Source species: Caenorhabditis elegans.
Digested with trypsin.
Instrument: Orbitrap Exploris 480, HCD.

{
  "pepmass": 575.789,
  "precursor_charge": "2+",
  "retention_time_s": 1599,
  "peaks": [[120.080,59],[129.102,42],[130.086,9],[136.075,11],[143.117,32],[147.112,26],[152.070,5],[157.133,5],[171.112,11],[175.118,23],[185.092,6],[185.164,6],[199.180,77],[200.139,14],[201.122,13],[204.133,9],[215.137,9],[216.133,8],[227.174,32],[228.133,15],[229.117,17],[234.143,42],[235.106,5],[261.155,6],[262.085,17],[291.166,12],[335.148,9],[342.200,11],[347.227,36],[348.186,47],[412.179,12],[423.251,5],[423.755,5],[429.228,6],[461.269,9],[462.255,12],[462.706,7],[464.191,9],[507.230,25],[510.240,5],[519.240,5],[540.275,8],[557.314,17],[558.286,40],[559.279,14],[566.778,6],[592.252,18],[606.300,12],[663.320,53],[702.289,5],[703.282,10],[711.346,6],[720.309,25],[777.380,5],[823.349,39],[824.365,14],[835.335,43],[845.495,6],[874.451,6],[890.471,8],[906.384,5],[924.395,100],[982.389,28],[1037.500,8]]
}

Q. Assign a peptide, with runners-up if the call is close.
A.
#1 LITC[Carbamidomethyl]GVSMNR	99%

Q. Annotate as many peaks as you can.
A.
y1	175.118
y4	507.230
y5	606.300
y6	663.320
y7	823.349
y7++	412.179
y8	924.395
y8++	462.706
y9	1037.500
y9++	519.240
b2	227.174
y8-H2O	906.384
y9-H2O++	510.240
a2	199.180
prec-H2O++	566.778

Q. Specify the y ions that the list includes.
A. y1, y4, y5, y6, y7, y8 and y9.

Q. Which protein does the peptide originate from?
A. PolyA-specific ribonuclease subunit panl-2 (panl-2, P53015), residues 204 to 213.

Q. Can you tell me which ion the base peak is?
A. What appears at m/z 924.395 is y8, namely the last 8 residues (TCGVSMNR), charge 1+.

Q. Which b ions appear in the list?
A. b2.